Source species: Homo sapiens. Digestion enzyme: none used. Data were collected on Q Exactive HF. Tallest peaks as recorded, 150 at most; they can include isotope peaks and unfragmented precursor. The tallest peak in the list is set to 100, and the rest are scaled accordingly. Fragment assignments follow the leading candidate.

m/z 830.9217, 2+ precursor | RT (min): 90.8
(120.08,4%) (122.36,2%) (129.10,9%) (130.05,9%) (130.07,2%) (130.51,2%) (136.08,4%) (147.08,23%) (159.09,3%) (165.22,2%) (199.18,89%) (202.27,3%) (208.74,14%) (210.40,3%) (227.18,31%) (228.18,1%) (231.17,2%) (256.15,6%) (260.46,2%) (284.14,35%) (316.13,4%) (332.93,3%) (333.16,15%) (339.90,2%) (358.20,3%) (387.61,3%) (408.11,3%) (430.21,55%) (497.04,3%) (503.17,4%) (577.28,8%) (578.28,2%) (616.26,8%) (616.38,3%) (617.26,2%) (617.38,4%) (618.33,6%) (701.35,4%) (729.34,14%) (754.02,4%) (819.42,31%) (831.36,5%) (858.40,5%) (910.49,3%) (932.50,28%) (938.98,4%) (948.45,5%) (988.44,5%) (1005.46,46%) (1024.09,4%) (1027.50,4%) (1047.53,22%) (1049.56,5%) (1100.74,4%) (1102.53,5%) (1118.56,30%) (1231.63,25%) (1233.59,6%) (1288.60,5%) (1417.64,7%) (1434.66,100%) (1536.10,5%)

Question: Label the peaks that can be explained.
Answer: 147.08 [y1 +Q] | 333.16 [y2 +W] | 430.21 [y3 +P] | 577.28 [y4 +F] | 819.42 [y6 +KN] | 932.50 [y7 +I] | 1047.53 [y8 +D] | 1118.56 [y9 +A] | 1233.59 [y10 +D] | 1434.66 [y13 +GGS] | 227.18 [b2 +II] | 729.34 [b8] | 1231.63 [b12] | 130.05 [y1-NH3] | 316.13 [y2-NH3] | 1417.64 [y13-NH3] | 199.18 [a2] | 701.35 [a8] | 256.15 [int(PW-CO)] | 284.14 [int(PW)] | 120.08 [immonium F] | 159.09 [immonium W] | 228.18 [b2 M+1] | 578.28 [y4 M+1]

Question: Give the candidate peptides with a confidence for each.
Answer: IIGGSDADIKNFPWQ 0.99